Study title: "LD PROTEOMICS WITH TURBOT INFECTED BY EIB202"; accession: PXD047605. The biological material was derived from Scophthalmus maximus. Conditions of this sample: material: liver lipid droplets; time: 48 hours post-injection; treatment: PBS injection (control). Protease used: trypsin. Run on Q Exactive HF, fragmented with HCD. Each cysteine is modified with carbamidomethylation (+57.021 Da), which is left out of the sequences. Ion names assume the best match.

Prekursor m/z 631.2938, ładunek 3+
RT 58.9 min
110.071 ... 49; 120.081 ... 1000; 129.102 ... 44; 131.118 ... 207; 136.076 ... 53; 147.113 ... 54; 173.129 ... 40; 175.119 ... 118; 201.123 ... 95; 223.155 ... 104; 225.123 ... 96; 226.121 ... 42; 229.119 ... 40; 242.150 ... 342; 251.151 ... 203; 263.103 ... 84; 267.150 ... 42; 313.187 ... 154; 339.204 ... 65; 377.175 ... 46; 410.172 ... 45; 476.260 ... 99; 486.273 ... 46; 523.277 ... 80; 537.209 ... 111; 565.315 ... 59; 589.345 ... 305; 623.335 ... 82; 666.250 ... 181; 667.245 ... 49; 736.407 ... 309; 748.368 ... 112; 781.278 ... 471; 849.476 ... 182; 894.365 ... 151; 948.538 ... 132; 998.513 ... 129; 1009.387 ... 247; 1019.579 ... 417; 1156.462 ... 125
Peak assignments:
175.119 → y1
377.175 → y3
537.209 → y4
666.250 → y5
781.278 → y6
894.365 → y7
1009.387 → y8
1156.462 → y9
251.151 → b2
476.260 → b5
589.345 → b6
736.407 → b7
998.513 → b9
223.155 → a2
201.123 → internal-DI-CO
229.119 → internal-DI
263.103 → internal-FD
339.204 → internal-IPGA
410.172 → internal-FFD
486.273 → internal-PGALF
110.071 → imm(H)
120.081 → imm(F)
Assignment: HIPGALFFDIDECSDR [0.99]
Formula: C83H122N22O27S; Monoisotopic mass: 1890.8570 Da; Mass error: +1.3 ppm; Explained intensity: 65%; Cleavages seen: 11 of 15; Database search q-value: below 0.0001; Neutral mass: 1890.860 Da
Probably mixed in: LQAVLEEFALK/2 at m/z 630.86, with y1 147.113, b2 242.150, b3 313.187, y7 849.476, y8 948.538, y9 1019.579